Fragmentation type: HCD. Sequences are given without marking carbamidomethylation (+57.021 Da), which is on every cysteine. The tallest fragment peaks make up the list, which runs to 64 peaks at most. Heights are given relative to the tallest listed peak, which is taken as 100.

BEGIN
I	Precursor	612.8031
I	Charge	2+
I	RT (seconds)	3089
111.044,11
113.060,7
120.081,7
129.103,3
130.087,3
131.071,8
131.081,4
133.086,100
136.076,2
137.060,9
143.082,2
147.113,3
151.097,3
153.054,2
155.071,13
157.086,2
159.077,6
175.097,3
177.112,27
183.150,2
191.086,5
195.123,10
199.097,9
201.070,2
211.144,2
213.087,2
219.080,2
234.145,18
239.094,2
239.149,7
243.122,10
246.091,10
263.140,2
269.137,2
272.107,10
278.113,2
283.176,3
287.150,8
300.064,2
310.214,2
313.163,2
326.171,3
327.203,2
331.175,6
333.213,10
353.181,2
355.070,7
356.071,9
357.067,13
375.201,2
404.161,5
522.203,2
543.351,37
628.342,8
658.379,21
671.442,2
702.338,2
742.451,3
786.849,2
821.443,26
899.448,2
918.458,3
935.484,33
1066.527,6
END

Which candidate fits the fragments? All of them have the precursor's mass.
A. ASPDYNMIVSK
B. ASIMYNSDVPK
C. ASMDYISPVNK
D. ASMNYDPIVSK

Select D (ASMNYDPIVSK).

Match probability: 99%
Fragment matches: y1-H2O 129.103, y1-NH3 130.087, a2 131.081, immonium Y 136.076, y1 147.113, b2 159.077, y2 234.145, b3-H2O 272.107, internal PIV 310.214, internal DPI 326.171, y3 333.213, b4 404.161, y5 543.351, y6 658.379, y7 821.443, y8-NH3 918.458, y8 935.484, y9 1066.527